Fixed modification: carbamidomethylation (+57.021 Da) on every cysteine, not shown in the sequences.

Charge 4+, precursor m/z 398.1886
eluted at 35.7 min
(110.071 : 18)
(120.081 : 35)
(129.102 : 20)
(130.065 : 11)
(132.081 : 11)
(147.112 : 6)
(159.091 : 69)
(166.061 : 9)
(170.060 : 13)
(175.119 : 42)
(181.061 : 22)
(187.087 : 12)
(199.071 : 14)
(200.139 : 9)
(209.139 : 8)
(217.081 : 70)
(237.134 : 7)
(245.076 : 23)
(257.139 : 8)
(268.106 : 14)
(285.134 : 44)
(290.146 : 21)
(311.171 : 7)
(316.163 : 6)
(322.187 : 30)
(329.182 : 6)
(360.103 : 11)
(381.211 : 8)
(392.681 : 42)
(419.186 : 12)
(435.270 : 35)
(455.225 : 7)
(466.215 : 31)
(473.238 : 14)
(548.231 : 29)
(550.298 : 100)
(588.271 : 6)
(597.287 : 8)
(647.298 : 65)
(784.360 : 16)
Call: KAESGWFHVEEDR - almost certain, 99%
Modified residues: none; Formula: C70H100N20O23; Mass error: -1.1 ppm; Backbone bonds with an ion: 10 of 12; Protein: 17S U2 SnRNP complex component HTATSF1 (HTATSF1, O43719); Observed mass: 1588.725 Da; Residues the ladder does not order: K1-A2, S4-G5
Matched peaks: y1 = 175.119, y2 = 290.146, y3 = 419.186, y4 = 548.231, y5 = 647.298, y6 = 784.360, y6^2 = 392.681, y7^2 = 466.215, b2 = 200.139, b3 = 329.182, b5 = 473.238, b3-18 = 311.171, b5-18 = 455.225, ES-18 internal = 199.071, HV-28 internal = 209.139, ES internal = 217.081, HV internal = 237.134, ED internal = 245.076, FH-28 internal = 257.139, FH internal = 285.134, imm H = 110.071, imm F = 120.081, imm W = 159.091

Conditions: Taxonomy: Homo sapiens. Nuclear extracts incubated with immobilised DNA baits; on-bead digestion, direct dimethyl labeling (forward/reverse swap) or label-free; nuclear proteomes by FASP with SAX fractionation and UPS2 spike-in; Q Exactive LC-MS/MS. Recorded for this sample: strain: K562; treatment: none (nuclear proteome); extract: nuclear extract, FASP digest; method: label-free, SAX fractionation; fraction: SAX pH 4. Proteins were digested with trypsin. These are HCD spectra.